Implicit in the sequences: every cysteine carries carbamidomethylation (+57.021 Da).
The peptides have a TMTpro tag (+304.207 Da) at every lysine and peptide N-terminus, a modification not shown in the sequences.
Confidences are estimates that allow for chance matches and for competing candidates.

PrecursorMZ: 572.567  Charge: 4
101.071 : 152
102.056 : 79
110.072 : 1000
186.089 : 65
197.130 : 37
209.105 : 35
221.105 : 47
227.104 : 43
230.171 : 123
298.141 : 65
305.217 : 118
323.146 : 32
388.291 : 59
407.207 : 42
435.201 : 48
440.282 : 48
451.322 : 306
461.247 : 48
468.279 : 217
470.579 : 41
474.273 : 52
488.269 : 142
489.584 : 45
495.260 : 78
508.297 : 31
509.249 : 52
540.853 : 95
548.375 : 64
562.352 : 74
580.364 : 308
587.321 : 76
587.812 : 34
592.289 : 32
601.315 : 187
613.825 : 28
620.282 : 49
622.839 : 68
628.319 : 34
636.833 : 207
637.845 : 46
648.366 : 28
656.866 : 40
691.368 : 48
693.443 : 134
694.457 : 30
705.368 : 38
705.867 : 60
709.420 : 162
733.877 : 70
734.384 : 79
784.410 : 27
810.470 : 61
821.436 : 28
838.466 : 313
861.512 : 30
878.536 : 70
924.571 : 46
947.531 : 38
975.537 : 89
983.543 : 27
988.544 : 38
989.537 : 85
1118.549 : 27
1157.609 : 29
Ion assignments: y1 at 451.32 | y2 at 580.36 | y3 at 693.44 | y5 at 878.54 | y6^2 at 508.30 | y9^2 at 656.87 | b1 at 468.28 | b3 at 709.42 | b4 at 838.47 | b5 at 975.54 | b5^2 at 488.27 | b7^2 at 601.32 | b8^2 at 636.83 | b9^2 at 705.37 | b9^3 at 470.58 | b10^2 at 733.88 | b10^3 at 489.58 | y2-H2O at 562.35 | y5-NH3 at 861.51 | b4-NH3 at 821.44 | b8-NH3^2 at 628.32 | a1 at 440.28 | a4 at 810.47 | a5 at 947.53 | internal-GQ at 186.09 | internal-AH at 209.11 | internal-PE at 227.10 | internal-PEA at 298.14 | internal-HGQ at 323.15 | internal-HPEA at 435.20 | internal-PEAHGQ at 620.28 | imm. Q at 101.07 | imm. E at 102.06 | imm. H at 110.07 | whole tag at 305.22 | b9^2 13C at 705.87 | b10^2 13C at 734.38
Peptide: YLQEHPEAHGQIEK, 0.99
Molecular formula: C90[13C]14H161N23[15N]4O30 | Intensity explained: 77% | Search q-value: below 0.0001 | Organism: Mus musculus

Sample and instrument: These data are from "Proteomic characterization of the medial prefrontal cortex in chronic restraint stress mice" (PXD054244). Species: Mus musculus. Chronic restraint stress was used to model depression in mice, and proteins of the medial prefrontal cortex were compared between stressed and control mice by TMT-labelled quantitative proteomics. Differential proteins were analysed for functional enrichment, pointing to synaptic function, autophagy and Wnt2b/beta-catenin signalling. Conditions of this sample: material: medial prefrontal cortex. Protease for the digest: trypsin. Tandem mass spectra were obtained on Orbitrap Fusion Lumos.